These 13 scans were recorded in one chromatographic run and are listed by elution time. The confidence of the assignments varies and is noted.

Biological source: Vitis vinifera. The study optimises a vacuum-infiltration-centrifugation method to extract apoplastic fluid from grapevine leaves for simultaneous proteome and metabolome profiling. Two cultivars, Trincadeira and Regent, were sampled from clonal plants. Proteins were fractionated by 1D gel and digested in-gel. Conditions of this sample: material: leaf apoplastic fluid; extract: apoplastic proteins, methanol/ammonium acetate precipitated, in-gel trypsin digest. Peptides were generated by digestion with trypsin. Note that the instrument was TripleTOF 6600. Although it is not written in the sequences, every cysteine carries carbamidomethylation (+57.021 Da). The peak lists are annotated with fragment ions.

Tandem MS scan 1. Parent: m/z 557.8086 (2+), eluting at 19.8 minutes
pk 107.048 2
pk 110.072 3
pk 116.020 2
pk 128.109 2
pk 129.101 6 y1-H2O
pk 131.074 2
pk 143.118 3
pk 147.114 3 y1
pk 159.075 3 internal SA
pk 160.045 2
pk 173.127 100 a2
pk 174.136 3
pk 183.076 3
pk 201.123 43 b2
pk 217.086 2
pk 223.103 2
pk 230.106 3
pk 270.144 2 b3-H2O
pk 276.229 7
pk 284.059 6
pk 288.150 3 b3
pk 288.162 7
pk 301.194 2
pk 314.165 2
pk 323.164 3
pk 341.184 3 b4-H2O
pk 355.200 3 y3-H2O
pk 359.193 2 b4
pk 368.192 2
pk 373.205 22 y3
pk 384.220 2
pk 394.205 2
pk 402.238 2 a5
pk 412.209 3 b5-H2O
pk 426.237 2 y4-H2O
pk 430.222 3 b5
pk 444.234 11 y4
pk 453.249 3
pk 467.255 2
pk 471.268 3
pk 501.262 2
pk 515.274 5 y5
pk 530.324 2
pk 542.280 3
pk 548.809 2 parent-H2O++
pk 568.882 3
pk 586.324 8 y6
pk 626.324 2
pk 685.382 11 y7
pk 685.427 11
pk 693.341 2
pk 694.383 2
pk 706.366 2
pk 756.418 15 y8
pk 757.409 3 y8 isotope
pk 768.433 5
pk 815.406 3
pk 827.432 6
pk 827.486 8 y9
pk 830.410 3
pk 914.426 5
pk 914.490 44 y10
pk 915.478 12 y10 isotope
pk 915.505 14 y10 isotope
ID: TVSAAVAAAPEK (99%)
Precursor error: -0.3 ppm
Explained intensity: 73%

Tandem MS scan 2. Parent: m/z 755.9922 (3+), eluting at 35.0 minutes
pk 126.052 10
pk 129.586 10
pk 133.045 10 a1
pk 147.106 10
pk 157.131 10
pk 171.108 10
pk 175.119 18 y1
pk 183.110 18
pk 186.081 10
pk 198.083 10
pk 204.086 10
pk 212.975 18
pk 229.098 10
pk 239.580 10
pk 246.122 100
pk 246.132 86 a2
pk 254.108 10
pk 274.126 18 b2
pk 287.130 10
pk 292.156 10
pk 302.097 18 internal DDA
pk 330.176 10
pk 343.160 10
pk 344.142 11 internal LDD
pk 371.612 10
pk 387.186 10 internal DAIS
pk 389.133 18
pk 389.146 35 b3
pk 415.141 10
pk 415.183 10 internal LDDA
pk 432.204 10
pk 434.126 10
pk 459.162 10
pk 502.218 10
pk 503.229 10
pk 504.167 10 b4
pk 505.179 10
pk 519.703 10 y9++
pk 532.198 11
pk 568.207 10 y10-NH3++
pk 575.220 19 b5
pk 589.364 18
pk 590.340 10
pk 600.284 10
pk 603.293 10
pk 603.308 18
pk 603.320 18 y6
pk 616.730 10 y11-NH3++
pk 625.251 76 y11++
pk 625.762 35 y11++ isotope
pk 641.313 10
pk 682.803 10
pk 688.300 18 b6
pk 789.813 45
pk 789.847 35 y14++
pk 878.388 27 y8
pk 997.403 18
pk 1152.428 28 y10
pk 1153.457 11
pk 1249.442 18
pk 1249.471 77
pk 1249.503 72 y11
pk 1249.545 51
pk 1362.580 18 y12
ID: CLDDAISELPNCCDGKEGGR (99%)
Precursor error: +3.9 ppm
Explained intensity: 47%

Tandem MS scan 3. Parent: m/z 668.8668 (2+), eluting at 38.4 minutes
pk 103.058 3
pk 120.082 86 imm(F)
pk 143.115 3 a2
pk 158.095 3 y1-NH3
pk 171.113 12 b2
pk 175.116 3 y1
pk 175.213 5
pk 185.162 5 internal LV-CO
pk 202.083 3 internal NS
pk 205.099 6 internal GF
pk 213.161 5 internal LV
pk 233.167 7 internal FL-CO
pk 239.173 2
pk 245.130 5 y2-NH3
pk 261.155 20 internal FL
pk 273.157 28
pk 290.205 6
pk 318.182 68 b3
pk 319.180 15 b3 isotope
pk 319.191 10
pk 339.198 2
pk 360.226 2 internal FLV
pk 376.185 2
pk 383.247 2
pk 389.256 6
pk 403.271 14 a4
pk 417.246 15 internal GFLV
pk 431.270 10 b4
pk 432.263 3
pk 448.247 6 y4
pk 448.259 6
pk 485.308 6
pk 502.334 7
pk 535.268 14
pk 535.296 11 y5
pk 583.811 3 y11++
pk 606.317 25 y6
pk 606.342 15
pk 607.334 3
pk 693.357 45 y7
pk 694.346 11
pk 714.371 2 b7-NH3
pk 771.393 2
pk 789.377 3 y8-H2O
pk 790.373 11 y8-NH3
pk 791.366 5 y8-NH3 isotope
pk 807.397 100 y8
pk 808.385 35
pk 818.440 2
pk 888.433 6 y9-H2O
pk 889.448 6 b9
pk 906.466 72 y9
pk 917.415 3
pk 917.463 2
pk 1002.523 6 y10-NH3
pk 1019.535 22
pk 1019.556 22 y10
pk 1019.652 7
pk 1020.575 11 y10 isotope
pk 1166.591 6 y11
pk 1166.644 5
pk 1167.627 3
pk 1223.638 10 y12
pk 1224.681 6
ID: IGFLVNSASSVSR (99%)
Precursor error: +3.3 ppm
Explained intensity: 74%
Protein match: Beta-D-xylosidase 4 (BXL4_1, A0A438CFP8)
Protein's organism: Vitis vinifera

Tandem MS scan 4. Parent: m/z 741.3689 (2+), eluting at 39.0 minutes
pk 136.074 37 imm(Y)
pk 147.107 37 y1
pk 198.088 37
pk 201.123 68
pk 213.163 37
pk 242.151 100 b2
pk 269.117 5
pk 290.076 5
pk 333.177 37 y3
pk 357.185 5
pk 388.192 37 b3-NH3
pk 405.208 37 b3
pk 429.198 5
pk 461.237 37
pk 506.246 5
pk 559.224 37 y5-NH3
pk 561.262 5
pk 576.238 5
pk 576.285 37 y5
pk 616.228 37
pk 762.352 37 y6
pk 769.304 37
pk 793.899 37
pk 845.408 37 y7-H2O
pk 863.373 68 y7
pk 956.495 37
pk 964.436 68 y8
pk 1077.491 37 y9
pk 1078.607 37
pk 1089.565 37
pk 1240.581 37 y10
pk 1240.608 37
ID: IQYLTTWQDGEK (99%)
Precursor error: +2.3 ppm
Explained intensity: 58%

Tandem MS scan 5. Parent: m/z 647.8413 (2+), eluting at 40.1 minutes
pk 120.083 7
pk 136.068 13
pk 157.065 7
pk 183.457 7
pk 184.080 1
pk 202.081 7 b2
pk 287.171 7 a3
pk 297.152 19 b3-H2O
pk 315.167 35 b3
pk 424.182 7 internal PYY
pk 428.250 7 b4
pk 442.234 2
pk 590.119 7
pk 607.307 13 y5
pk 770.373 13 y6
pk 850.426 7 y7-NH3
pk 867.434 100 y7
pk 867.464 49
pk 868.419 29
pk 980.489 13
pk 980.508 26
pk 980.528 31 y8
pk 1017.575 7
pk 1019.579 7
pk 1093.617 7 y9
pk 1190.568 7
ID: NSILPYYPATR (99%)
Precursor error: -2.8 ppm
Explained intensity: 58%

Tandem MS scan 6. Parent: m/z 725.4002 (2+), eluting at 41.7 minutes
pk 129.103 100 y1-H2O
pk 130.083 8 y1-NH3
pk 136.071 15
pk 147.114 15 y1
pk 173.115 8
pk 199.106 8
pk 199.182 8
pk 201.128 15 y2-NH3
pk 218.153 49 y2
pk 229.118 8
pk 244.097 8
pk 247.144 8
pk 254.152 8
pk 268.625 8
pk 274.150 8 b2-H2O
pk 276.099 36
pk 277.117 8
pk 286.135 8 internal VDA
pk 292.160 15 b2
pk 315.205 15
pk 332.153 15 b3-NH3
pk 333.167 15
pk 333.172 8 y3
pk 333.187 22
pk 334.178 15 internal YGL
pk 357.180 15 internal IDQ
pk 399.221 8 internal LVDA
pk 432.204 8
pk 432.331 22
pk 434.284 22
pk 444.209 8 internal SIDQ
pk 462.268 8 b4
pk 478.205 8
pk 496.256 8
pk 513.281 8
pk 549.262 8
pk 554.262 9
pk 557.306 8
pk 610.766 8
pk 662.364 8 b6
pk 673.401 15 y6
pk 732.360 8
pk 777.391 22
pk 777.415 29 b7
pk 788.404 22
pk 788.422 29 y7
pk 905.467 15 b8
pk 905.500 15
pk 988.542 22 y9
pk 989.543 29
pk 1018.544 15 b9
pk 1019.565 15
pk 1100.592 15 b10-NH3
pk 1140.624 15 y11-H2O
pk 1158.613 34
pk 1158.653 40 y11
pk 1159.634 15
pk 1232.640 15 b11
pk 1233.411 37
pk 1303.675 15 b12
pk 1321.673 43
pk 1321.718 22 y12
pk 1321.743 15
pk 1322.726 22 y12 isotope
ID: KYGLSIDQLVDAK (99%)
Precursor error: -1.1 ppm
Explained intensity: 51%

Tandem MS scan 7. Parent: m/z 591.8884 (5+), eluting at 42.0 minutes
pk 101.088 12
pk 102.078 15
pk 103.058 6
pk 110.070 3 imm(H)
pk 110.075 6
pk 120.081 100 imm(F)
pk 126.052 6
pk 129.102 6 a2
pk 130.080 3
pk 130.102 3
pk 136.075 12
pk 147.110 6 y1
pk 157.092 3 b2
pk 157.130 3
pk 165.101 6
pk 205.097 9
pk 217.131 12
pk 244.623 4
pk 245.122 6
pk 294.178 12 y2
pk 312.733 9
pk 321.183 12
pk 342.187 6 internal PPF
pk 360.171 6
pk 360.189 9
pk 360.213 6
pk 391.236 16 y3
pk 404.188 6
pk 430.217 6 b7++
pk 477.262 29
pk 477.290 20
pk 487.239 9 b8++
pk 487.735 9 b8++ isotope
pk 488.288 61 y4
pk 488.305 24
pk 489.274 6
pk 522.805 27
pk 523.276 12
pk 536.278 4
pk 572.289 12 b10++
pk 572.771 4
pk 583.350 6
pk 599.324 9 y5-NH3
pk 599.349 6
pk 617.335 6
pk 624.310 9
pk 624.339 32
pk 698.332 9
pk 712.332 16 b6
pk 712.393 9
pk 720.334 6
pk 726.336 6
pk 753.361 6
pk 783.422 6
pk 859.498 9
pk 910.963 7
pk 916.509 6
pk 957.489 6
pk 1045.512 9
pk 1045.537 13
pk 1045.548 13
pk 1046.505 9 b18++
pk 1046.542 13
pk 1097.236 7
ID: GVDRFHFNAVVTKQDM[Oxidation]DDTFQPPFK (90%)
Precursor error: +1.2 ppm
Explained intensity: 38%

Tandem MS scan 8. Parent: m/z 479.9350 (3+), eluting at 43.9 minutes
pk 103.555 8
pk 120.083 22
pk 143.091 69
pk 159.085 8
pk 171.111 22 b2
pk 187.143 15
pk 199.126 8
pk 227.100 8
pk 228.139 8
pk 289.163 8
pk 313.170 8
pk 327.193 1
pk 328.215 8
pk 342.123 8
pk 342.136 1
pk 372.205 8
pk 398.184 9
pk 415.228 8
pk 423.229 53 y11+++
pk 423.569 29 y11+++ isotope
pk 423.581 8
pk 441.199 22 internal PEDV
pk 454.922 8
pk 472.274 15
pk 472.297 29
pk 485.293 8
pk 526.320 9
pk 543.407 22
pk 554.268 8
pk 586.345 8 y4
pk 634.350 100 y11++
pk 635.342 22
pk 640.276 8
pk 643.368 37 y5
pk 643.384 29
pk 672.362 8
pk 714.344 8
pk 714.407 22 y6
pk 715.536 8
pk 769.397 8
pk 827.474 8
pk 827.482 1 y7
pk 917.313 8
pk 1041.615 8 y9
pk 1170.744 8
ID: GLPEDVIAGWRPK (99%)
Precursor error: +3.9 ppm
Explained intensity: 41%
Protein match: GST N-terminal domain-containing protein (VitviT2T_021624, A0ABY9D9W0)
Protein's organism: Vitis vinifera

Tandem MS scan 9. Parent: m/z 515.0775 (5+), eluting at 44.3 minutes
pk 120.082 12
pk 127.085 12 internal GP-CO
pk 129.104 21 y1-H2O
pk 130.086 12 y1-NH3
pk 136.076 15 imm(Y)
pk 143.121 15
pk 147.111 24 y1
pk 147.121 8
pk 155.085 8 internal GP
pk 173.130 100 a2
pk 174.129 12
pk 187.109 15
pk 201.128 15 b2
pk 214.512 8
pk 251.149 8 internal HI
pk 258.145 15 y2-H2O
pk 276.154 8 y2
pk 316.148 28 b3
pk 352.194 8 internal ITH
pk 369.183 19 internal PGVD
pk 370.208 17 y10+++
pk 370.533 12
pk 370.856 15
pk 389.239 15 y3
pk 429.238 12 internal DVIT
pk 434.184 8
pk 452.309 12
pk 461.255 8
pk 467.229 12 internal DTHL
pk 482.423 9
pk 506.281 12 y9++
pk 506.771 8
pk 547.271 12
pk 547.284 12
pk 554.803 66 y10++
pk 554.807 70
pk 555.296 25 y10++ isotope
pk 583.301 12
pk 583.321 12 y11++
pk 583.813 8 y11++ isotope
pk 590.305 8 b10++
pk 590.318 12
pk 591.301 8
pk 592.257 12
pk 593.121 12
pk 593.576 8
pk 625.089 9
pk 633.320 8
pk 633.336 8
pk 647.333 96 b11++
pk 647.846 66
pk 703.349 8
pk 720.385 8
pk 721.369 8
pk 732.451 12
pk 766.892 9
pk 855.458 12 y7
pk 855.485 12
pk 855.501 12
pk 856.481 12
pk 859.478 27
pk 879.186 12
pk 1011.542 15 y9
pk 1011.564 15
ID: SLDVITHHIYNLGPGVDTHLIEK (99%)
Precursor error: +0.7 ppm
Explained intensity: 54%

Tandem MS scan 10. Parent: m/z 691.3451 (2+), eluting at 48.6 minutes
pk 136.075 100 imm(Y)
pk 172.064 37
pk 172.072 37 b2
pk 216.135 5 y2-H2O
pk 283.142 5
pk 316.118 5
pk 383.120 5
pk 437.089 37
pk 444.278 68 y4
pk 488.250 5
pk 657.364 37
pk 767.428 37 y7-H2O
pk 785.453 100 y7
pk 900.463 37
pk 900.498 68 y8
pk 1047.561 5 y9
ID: GNYFDPPFPISK (90%)
Precursor error: +3.1 ppm
Explained intensity: 71%

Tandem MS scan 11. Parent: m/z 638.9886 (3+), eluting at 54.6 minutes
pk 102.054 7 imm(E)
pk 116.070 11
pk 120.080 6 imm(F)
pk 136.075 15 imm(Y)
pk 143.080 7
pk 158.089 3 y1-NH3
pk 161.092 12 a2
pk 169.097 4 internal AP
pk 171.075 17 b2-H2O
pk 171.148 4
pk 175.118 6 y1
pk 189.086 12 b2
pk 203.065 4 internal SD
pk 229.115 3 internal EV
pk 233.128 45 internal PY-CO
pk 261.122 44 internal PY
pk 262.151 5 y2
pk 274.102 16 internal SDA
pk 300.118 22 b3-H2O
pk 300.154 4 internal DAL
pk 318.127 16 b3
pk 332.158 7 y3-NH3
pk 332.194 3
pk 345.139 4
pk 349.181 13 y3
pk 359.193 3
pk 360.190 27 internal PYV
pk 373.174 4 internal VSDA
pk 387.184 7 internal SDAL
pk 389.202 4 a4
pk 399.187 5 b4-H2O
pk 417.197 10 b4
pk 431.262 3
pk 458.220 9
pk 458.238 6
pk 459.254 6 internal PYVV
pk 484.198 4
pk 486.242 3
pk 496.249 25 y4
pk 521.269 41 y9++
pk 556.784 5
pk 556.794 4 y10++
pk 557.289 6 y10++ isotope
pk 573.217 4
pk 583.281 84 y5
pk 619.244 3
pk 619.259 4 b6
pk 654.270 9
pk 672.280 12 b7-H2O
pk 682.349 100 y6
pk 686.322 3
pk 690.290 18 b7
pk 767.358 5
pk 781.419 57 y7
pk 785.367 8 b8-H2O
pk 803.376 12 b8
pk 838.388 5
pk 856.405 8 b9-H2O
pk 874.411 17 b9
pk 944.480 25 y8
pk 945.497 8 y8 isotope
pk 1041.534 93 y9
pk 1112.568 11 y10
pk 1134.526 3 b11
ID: STEVSDALAPYVVSFSSR (99%)
Precursor error: +3.6 ppm
Explained intensity: 90%

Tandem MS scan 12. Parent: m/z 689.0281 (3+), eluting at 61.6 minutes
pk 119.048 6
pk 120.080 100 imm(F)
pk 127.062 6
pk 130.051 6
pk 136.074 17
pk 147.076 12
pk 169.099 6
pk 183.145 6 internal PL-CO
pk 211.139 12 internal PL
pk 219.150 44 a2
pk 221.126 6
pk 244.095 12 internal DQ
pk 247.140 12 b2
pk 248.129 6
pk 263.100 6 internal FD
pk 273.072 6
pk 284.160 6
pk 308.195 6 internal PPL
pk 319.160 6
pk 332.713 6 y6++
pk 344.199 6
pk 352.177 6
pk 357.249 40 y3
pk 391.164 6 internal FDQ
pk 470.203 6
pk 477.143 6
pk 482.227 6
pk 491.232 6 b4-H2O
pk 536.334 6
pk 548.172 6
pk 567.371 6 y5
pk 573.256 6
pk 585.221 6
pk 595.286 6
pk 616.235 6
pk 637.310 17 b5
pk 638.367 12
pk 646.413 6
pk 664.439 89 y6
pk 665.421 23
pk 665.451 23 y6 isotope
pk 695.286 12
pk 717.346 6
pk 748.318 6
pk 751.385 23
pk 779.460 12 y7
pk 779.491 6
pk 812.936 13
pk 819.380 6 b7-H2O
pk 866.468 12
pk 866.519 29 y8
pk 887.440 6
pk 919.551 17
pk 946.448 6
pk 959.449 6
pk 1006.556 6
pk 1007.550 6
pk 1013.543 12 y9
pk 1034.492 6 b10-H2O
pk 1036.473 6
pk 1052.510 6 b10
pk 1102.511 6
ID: FVFDQISSGAFSDPPLPLK (90%)
Precursor error: +2.7 ppm
Explained intensity: 58%

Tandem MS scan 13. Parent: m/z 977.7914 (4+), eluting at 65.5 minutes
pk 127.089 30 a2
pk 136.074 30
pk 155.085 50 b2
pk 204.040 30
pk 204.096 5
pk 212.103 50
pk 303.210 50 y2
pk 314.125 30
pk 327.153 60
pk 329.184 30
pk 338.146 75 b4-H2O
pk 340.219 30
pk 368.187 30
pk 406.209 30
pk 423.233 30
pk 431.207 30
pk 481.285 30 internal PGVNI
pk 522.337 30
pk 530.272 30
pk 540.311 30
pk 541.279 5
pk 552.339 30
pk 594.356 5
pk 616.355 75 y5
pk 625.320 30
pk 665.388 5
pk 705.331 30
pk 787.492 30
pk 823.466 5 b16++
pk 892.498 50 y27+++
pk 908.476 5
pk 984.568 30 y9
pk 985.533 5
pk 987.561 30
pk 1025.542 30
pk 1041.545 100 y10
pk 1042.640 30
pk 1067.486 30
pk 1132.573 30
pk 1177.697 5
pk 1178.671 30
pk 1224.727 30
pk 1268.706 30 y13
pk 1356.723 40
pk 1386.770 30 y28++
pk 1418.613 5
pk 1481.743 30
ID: GPNSITPDILKPDLIAPGVNILAGWSGAVGPTGLPTDKR (60%)